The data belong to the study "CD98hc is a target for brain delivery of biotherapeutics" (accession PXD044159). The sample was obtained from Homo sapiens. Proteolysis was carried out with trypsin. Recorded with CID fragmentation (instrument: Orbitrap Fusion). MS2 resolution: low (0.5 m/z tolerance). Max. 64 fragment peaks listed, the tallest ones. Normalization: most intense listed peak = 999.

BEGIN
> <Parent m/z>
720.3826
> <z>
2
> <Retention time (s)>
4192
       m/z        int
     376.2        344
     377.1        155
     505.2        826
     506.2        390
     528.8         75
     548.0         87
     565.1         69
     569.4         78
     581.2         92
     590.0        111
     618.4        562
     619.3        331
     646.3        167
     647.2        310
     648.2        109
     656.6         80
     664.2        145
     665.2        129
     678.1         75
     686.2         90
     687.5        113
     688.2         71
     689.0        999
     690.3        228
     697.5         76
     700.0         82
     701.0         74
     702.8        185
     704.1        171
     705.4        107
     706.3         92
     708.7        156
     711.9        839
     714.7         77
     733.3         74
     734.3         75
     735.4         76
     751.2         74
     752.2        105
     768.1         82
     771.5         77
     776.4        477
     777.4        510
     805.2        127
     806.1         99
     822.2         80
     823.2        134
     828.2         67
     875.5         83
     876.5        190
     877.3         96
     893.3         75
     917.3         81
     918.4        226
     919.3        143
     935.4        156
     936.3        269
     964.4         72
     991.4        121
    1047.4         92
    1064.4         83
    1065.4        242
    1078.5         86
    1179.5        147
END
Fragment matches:
- y1, 376.2
- y2, 505.2
- y3, 618.4
- y5, 776.4
- y6, 875.5
- y9^2, 590.0
- b5, 565.1
- b6, 664.2
- b7, 751.2
- b8, 822.2
- b9, 935.4
- b10, 1064.4
- b5-NH3, 548.0
- b6-H2O, 646.3
- b7-H2O, 733.3
- b7-NH3, 734.3
- b8-NH3, 805.2
- b9-H2O, 917.3
- b9-NH3, 918.4
- b10-NH3, 1047.4
- y10^2 or b6-NH3, 647.2
- precursor-H2O^2, 711.9
- b9-NH3 M+1, 919.3
Likeliest peptide: FNTSDVSAIEK(tmt) - firm
Modifications: a TMT 6/10/11-plex tag on K11; Molecular formula: C60[13C]4H103N14[15N]O22; Matched intensity: 45%; Protein match: Hexokinase-1 (HK1, P19367); Location: 334-344; Species: Homo sapiens; Observed mass: 1438.751 Da; Residues the ladder does not order: F1-N2, T3-D5